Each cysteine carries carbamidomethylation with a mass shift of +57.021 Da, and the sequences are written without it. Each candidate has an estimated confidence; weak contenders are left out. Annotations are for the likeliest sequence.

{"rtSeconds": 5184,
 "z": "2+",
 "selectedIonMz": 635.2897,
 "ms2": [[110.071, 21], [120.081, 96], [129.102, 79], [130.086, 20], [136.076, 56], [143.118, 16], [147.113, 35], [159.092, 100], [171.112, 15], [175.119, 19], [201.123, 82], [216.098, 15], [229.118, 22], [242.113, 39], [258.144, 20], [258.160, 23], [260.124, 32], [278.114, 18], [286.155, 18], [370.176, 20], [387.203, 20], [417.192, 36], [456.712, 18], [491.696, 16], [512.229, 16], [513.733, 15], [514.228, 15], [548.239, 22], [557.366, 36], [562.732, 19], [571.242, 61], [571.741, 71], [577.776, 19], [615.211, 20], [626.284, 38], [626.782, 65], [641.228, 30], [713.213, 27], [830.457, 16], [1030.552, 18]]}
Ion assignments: y1 +K 147.113, y5 557.366, y8++ +AMD[+37.9469] 456.712, y10++ +IE 577.776, b2 +DI 229.118, b6 713.213, y1-H2O 129.102, y1-NH3 130.086, y9-H2O++ 512.229, a2 201.123, p-H2O++ 626.284, p-NH3++ 626.782
What it could be:
1. DIEAMDPSILK with a calcium ion in place of two protons (+37.947 Da); the site is not settled (confidence 0.90)
Organism: Bos taurus

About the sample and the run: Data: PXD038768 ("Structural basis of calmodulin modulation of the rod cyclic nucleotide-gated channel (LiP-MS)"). Sample organism: Bos taurus. Peptides were produced with trypsin as the protease. Which instrument and fragmentation? Orbitrap Exploris 480 and HCD.